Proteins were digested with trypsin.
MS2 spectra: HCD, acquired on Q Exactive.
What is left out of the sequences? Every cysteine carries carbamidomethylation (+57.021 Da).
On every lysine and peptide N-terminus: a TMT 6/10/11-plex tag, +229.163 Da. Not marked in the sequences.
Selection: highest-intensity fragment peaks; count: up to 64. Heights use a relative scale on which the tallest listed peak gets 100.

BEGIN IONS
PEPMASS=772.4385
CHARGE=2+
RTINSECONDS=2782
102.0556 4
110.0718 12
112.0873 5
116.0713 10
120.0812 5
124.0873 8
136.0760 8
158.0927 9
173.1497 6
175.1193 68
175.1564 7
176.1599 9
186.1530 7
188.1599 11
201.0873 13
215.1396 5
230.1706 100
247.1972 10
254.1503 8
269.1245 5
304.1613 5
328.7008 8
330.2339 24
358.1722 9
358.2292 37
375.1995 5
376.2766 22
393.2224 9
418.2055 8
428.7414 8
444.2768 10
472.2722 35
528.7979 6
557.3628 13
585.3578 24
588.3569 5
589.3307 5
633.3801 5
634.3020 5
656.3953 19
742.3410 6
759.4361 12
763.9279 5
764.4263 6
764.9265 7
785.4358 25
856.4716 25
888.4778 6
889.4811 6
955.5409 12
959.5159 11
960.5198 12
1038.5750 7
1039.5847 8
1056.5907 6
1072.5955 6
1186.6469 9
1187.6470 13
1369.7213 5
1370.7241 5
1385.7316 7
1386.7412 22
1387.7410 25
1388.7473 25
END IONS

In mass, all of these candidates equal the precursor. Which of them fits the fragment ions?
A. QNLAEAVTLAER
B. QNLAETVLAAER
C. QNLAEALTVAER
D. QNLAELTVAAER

QNLAEAVTLAER, choice A.

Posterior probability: 99%
Ions assigned: 102.0556 is imm(E); 112.0873 is imm(R-NH3); 158.0927 is y1-NH3; 175.1193 is y1; 201.0873 is int AE; 215.1396 is int TL; 230.1706 is tag ion; 304.1613 is y2; 330.2339 is a1; 358.1722 is y3-NH3; 358.2292 is b1; 375.1995 is y3; 444.2768 is a2; 472.2722 is b2; 557.3628 is a3; 585.3578 is b3; 589.3307 is y5; 656.3953 is b4; 759.4361 is y7; 763.9279 is prec-NH3 2+; 764.4263 is prec-NH3 2+ isotope; 764.9265 is prec-NH3 2+ 2nd isotope; 785.4358 is b5; 856.4716 is b6; 888.4778 is y8; 889.4811 is y8 isotope; 955.5409 is b7; 959.5159 is y9; 960.5198 is y9 isotope; 1038.5750 is b8-H2O; 1039.5847 is b8-H2O isotope; 1056.5907 is b8; 1072.5955 is y10; 1186.6469 is y11